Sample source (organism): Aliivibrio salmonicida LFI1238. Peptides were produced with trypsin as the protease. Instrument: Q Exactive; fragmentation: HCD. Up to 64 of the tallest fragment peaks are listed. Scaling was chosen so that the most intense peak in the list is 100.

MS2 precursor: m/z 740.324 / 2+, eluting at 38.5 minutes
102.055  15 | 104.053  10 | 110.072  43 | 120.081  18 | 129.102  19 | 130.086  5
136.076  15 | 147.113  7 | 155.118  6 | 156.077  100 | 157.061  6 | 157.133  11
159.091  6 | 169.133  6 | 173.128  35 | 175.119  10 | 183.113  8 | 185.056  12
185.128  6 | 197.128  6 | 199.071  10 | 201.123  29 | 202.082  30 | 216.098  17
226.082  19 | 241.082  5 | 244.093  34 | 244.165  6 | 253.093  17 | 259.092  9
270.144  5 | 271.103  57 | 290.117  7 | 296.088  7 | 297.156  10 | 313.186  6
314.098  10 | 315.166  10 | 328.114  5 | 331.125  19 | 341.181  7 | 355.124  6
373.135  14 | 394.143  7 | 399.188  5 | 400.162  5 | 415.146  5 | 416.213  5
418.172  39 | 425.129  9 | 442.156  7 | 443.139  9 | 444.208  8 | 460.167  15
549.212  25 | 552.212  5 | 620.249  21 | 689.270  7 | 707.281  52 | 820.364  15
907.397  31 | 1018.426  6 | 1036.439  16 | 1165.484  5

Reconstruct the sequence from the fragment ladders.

Neutral precursor mass: 1478.633 Da, from m/z 740.324 at charge 2+.

y ladder (C-terminus first), start = water + proton (19.018):
y1 156.077: +137.059 = H
y2 271.103: +115.026 = D
y3 418.172: +147.069 = F
y4 549.212: +131.040 = M
y5 620.249: +71.037 = A
y6 707.281: +87.032 = S
y7 820.364: +113.083 = L/I
y8 907.397: +87.033 = S
y9 1036.439: +129.042 = E
y10 1165.484: +129.045 = E
Whole peptide (MH+) minus the last y ion: 314.16 = a gap that could be K + W, or Q + W

Start at 1.007 (a proton) and follow the b series from the N-terminus:
b2 201.123: +200.116 = a gap that could be L/I + S, or T + V
b3 315.166: +114.043 = N
b4 444.208: +129.042 = E

Result: [gap 200.116]NEESLSAMFDH, incomplete where a mass is shown. Leu and Ile weigh the same, so both are written L.

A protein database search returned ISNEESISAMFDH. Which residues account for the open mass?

Gap 200.116 -> IS (200.116)
Calculated mass 1478.635 Da; observed 1478.633 Da.

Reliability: 99%
Assigned peaks:
mz,ion
156.077,y1
271.103,y2
418.172,y3
549.212,y4
620.249,y5
707.281,y6
820.364,y7
907.397,y8
1036.439,y9
1165.484,y10
201.123,b2
315.166,b3
444.208,b4
253.093,y2-18
400.162,y3-18
689.270,y6-18
1018.426,y9-18
183.113,b2-18
297.156,b3-18
173.128,a2
416.213,a4
202.082,internal-SN
216.098,internal-NE-28
226.082,internal-NE-18
241.082,internal-EE-18
244.093,internal-NE
259.092,internal-EE
290.117,internal-SAM
331.125,internal-SNE
355.124,internal-NEE-18
373.135,internal-NEE
394.143,internal-MFD
460.167,internal-SNEE
102.055,immonium E
104.053,immonium M
110.072,immonium H
120.081,immonium F